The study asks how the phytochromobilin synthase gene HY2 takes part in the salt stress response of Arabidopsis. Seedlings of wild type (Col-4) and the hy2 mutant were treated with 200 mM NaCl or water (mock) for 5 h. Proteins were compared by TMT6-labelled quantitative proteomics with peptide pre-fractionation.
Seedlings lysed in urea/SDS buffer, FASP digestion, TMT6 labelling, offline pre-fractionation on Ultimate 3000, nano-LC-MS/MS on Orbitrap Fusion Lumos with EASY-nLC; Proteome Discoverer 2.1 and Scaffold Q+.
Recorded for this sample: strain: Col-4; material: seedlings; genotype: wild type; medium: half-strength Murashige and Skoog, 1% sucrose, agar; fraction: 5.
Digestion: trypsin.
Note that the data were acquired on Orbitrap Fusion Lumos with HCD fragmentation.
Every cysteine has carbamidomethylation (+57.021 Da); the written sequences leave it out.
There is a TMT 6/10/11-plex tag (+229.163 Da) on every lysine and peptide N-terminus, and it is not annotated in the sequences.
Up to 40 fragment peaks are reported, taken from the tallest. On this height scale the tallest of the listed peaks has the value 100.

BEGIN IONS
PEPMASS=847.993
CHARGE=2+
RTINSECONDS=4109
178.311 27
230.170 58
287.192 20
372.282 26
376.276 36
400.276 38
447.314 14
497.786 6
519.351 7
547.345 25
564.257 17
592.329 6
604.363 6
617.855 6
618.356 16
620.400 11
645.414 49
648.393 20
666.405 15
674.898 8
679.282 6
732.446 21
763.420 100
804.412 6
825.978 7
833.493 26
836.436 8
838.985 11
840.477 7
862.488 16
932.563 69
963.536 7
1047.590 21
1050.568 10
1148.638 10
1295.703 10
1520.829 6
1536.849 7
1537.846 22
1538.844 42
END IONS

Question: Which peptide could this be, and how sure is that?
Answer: GIFTN(+0.98)VTSPTAK
Confidence in the match: 0.99

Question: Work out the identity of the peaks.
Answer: 763.420 [b5], 932.563 [y7], 230.170 [tag ion], 645.414 [y4], 400.276 [b2], 376.276 [y1], 833.493 [y6], 372.282 [a2], 547.345 [b3], 732.446 [y5], 1047.590 [y8], 287.192 [b1], 648.393 [b4], 862.488 [b6], 447.314 [y2], 620.400 [a4], 838.985 [precursor-H2O++], 1295.703 [y10], 1050.568 [b8], 1148.638 [y9], 519.351 [a3], 963.536 [b7]

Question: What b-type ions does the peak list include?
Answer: b1, b2, b3, b4, b5, b6, b7 and b8.